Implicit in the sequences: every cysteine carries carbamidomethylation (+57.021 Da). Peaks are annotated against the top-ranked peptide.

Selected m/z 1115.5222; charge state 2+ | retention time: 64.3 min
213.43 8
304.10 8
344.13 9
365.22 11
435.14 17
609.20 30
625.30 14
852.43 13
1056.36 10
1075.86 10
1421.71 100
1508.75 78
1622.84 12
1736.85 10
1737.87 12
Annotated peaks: 1421.71 [y12] | 1508.75 [y13] | 609.20 [b6] | 435.14 [int. MGMD] | 625.30 [y5] | 852.43 [y7] | 365.22 [y3] | 1736.85 [y15] | 304.10 [int. GMD]
Suggested sequence: SSMGMDISPIDLMNIEMFAK
Conf.: 90%
PTMs: none; Explained intensity: 83%; Cleavages seen: 7 of 19; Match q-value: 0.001; Precursor neutral mass: 2229.030 Da; Order taken from the database: S1-M5, P9-M13, N14-I15, E16-M17, F18-K20

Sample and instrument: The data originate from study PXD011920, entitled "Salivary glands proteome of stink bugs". Sample details: material: salivary glands (mature females); extract: soluble protein, trypsin digest. Proteins were digested with trypsin. The instrument in this experiment was Q Exactive Plus.